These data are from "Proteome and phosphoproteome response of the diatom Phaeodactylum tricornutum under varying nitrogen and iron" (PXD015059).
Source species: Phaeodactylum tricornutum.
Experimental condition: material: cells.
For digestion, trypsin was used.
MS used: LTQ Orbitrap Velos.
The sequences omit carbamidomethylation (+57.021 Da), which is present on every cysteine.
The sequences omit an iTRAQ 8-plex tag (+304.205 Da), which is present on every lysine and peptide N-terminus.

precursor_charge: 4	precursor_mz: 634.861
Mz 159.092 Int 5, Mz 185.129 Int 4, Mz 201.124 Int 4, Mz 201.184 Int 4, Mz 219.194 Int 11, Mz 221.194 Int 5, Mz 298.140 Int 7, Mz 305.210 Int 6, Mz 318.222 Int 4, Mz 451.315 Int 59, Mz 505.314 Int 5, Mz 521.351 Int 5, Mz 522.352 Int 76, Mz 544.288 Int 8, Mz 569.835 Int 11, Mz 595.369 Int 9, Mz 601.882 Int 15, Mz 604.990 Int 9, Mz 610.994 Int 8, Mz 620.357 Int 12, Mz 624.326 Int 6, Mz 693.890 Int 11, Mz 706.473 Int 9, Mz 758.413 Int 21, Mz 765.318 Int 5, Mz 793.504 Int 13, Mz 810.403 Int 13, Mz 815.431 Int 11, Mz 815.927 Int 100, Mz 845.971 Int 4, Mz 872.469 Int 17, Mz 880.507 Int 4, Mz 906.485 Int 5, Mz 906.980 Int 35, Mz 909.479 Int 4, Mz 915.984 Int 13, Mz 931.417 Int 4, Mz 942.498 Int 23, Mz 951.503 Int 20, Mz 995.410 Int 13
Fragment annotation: 815.927 b9²⁺; 522.352 y2; 451.315 y1; 906.980 b11-H2O²⁺; 942.498 b12-H2O²⁺; 758.413 b8²⁺; 951.503 b12²⁺; 872.469 b10²⁺; 793.504 y5; 915.984 b11²⁺; 620.357 b6²⁺; 693.890 b7²⁺; 569.835 b5²⁺; 706.473 y4; 305.210 intact tag; 505.314 b4²⁺; 318.222 y3²⁺; 185.129 AL internal; 201.124 IS internal
Best hit: NKGTETFEDISALAK [very strong]
Mods: only the fixed ones
Elemental formula: C91[13C]21H186N27[15N]3O35
Bonds covered: 11 of 14
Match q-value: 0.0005
Taxon: Phaeodactylum tricornutum
Residues whose order the peaks leave open: N1-T4